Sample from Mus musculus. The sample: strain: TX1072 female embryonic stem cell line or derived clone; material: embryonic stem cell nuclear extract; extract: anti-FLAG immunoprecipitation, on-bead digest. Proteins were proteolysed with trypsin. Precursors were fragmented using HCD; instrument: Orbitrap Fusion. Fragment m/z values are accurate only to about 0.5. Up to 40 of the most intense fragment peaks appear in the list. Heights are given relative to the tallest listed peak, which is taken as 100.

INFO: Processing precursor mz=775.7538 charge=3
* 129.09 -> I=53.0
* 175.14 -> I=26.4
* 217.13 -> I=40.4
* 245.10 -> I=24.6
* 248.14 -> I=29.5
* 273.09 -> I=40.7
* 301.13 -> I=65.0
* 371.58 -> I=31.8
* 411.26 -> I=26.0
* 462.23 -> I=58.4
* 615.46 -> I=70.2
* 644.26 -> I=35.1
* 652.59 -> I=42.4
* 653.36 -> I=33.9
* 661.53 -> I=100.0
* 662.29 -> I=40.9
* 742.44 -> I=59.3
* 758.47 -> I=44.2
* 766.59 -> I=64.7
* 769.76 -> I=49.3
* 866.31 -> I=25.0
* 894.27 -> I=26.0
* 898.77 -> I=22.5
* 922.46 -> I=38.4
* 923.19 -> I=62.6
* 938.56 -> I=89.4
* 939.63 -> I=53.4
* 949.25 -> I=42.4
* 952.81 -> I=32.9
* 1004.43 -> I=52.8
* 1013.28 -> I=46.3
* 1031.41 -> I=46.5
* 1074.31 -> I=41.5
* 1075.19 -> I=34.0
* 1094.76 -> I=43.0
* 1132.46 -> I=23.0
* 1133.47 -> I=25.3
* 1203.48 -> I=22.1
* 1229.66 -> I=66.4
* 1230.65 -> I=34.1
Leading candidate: HYQTLVIQLPGHPQHQTVTK 0.99
Modified residues: none; Elemental formula: C105H165N31O29; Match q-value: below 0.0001; Protein: Desmoplakin (Dsp, E9Q557); Species: Mus musculus; Measured neutral mass: 2324.240 Da
Identified fragments: y_1-H2O 129.09 | y_2 248.14 | a_2 273.09 | b_2 301.13 | b_3-H2O 411.26 | y_11++ 615.46 | b_6 742.44 | precursor-H2O+++ 769.76 | b_15-H2O++ 866.31 | y_16++ 898.77 | y_8 938.56 | y_17++ 949.25 | y_18++ 1013.28 | y_19++ 1094.76 | y_10 1132.46 | y_11 1229.66 | y_11 iso1 1230.65